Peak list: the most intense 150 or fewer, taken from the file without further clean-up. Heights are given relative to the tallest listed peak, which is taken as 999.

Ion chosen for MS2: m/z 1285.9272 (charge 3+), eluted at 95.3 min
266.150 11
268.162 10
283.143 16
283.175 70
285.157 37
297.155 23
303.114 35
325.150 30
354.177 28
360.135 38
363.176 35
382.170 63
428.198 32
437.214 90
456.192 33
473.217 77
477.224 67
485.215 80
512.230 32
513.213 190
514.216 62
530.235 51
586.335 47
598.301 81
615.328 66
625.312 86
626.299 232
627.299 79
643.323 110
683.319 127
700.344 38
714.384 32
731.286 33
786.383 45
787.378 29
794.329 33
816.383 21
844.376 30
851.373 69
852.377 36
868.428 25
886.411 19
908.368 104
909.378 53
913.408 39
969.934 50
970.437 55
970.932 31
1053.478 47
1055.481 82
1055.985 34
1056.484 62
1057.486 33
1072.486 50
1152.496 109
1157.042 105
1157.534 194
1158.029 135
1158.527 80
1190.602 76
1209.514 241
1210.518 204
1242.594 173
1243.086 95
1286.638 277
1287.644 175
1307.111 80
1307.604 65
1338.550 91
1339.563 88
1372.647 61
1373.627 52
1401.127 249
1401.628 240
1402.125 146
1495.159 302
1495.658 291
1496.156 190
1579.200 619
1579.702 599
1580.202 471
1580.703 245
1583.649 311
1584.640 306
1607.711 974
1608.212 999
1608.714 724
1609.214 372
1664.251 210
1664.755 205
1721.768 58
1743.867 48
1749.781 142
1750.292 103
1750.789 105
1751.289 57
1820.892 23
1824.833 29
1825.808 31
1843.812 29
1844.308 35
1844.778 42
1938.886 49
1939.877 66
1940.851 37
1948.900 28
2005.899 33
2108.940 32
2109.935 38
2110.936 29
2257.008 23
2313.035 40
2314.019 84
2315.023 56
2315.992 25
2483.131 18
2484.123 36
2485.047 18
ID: GIGMGNLGPAGMGMEGIGFGINKIGGMEGPFGGGMENMGR
Reliability: 90%
Precursor mass error: +2.7 ppm
Intensity explained: 29%
Bond coverage: 17 of 39
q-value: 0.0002
Organism: Mus musculus
Order not fixed by the main ion series: G1-N6, P9-A10, G11-E15, G16-I17, G18-F19, G20-I21, K23-I24, G25-M27, P30-F31, G34-E36, M38-R40
Peak assignments: 285.157: int GNL | 303.114: int MGN | 360.135: int GMGN | 363.176: y3 | 477.224: y4 | 512.230: b6-18 | 513.213: b6-17 | 514.216: b6-17 isotope | 530.235: b6 | 615.328: a7 | 625.312: b7-18 | 626.299: b7-17 | 627.299: b7-17 isotope | 643.323: b7 | 683.319: b8-17 | 700.344: b8 | 794.329: y7 | 868.428: b10 | 908.368: y9 | 909.378: y9 isotope | 969.934: y19(2+) | 970.437: y19(2+) isotope | 970.932: y19(2+) 2nd isotope | 1152.496: y11 | 1157.042: y23(2+) | 1157.534: y23(2+) isotope | 1158.029: y23(2+) 2nd isotope | 1158.527: y23(2+) 3rd isotope | 1209.514: y12 | 1210.518: y12 isotope | 1338.550: y13 | 1339.563: y13 isotope | 1373.627: b15 | 1583.649: y16 | 1584.640: y16 isotope | 1824.833: y18 | 1938.886: y19 | 1939.877: y19 isotope | 2108.940: y21 | 2109.935: y21 isotope | 2110.936: y21 2nd isotope | 2313.035: y23 | 2314.019: y23 isotope | 2315.023: y23 2nd isotope | 2483.131: y25 | 2484.123: y25 isotope

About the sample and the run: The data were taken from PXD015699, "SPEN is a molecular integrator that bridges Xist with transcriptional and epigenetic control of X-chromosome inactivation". The sample derives from Mus musculus. Digestion protease: trypsin. Precursors were fragmented using HCD; instrument: Q Exactive HF-X.